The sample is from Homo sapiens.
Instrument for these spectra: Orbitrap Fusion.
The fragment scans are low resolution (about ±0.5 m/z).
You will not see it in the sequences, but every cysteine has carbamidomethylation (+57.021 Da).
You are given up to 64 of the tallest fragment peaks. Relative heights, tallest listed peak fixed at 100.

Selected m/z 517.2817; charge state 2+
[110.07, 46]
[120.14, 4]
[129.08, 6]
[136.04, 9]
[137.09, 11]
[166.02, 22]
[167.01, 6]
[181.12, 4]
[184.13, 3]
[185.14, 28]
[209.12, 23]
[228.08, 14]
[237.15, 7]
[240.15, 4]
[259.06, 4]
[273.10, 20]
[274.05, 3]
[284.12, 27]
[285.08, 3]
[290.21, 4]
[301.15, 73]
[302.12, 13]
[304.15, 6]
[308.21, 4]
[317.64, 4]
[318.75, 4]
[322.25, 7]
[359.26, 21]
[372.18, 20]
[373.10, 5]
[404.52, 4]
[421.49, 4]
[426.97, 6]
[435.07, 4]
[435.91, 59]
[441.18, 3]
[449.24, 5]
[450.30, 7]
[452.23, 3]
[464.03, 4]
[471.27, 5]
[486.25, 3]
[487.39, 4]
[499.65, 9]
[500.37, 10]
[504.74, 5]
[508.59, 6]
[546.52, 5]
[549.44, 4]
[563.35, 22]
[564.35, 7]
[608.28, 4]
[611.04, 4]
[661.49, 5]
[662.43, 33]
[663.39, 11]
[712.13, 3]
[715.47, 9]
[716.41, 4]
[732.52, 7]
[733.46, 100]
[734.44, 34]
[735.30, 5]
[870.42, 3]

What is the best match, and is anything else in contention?
YHAVLQHR[+10.0083] [0.99]

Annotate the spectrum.
110.07 = Imm-H; 185.14 = y1+; 273.10 = a2+; 301.15 = b2+; 304.15 = y2-H2O+; 322.25 = y2+; 372.18 = b3+; 373.10 = b3+ M+1; 435.91 = y7++; 450.30 = y3+; 471.27 = b4+; 563.35 = y4+; 564.35 = y4+ M+1; 662.43 = y5+; 663.39 = y5+ M+1; 715.47 = y6-H2O+; 733.46 = y6+; 734.44 = y6+ M+1; 870.42 = y7+

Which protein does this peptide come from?
Kanadaptin (SLC4A1AP, Q9BWU0), residues 155 to 162.

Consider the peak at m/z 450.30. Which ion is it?
That peak, m/z 450.30, is y3+: the last 3 residues (QHR), charge 1+.

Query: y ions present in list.
y1, y2, y3, y4, y5, y6 and y7.